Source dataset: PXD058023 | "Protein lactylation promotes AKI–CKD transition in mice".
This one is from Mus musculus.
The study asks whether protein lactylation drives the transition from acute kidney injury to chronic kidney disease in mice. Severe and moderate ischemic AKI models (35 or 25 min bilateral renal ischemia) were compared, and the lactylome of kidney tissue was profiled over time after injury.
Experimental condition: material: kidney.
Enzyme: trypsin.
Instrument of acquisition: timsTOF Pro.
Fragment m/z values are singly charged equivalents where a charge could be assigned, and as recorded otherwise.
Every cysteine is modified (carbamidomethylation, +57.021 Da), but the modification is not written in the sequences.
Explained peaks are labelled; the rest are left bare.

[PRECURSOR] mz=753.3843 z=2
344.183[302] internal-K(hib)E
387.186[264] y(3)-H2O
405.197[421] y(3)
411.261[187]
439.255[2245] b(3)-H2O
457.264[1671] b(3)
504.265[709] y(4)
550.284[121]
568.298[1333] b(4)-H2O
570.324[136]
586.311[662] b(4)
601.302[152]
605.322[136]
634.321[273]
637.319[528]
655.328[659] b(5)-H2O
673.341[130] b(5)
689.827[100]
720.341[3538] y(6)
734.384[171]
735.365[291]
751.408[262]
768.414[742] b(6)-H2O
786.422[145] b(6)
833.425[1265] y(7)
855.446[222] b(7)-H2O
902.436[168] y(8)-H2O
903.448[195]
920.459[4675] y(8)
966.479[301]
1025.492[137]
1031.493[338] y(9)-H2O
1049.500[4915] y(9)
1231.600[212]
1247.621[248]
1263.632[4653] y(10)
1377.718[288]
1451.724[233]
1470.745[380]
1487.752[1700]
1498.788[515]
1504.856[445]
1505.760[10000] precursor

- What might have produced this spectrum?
  ELK(hib)ESLSEVEEK 0.90

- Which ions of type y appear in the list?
  y3, y4, y6, y7, y8, y9 and y10.

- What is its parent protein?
  Leucine-rich repeat flightless-interacting protein 2 (Lrrfip2, A0A668KLE1), residues 368 to 379.

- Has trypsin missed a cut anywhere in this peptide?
  None were missed.